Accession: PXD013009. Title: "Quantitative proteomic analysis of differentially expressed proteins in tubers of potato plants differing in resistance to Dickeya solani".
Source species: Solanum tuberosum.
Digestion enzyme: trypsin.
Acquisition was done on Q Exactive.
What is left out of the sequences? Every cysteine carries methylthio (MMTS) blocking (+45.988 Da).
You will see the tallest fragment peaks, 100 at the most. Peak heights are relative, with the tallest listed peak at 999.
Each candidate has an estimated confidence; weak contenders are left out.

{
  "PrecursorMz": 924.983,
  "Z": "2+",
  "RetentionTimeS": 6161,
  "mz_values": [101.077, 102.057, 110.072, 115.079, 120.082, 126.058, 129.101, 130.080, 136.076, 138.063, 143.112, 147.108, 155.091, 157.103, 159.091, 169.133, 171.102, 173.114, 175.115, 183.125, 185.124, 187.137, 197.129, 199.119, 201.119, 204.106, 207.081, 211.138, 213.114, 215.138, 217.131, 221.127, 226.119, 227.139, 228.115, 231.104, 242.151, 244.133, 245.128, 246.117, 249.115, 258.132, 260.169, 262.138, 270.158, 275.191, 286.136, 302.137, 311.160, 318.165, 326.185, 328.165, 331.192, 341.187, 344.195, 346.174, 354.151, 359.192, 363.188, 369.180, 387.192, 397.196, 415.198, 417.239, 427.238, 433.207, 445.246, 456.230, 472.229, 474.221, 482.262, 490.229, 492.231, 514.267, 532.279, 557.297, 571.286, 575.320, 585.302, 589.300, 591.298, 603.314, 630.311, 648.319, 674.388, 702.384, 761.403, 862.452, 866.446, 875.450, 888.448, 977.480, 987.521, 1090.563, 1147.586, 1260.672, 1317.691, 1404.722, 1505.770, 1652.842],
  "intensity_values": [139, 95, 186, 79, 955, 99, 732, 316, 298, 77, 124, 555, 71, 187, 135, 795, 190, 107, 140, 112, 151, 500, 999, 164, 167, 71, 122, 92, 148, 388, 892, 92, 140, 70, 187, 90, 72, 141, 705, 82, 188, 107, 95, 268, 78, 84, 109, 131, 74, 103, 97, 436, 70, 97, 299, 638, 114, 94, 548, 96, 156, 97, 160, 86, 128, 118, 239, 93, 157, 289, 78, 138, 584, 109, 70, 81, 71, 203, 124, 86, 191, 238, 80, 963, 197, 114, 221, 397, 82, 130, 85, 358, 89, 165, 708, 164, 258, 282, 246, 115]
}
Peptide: VPFTSGLGLDTIGVETDK
Match probability: 99%
Molecular formula: C82H133N19O29; Calculated monoisotopic mass: 1847.9517 Da; Share of listed intensity explained: 59%; Bond coverage: 16 of 17; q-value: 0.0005; Neutral mass: 1847.951 Da; Stretches of unproven order: D17-K18
Annotation: 262.138 = y2, 363.188 = y3, 492.231 = y4, 591.298 = y5, 648.319 = y6, 761.403 = y7, 862.452 = y8, 977.480 = y9, 1090.563 = y10, 1147.586 = y11, 1260.672 = y12, 1317.691 = y13, 1404.722 = y14, 1505.770 = y15, 1652.842 = y16, 875.450 = y17(2+), 197.129 = b2, 344.195 = b3, 445.246 = b4, 532.279 = b5, 589.300 = b6, 702.384 = b7, 987.521 = b10, 244.133 = y2-H2O, 474.221 = y4-H2O, 630.311 = y6-H2O, 866.446 = y17-H2O(2+), 326.185 = b3-H2O, 427.238 = b4-H2O, 514.267 = b5-H2O, 571.286 = b6-H2O, 169.133 = a2, 674.388 = a7, 215.138 = TI internal, 245.128 = PF internal, 328.165 = PFT-H2O internal, 346.174 = PFT internal, 359.192 = TSGL internal, 433.207 = PFTS internal, 490.229 = PFTSG internal, 603.314 = PFTSGL internal, 120.082 = imm(F)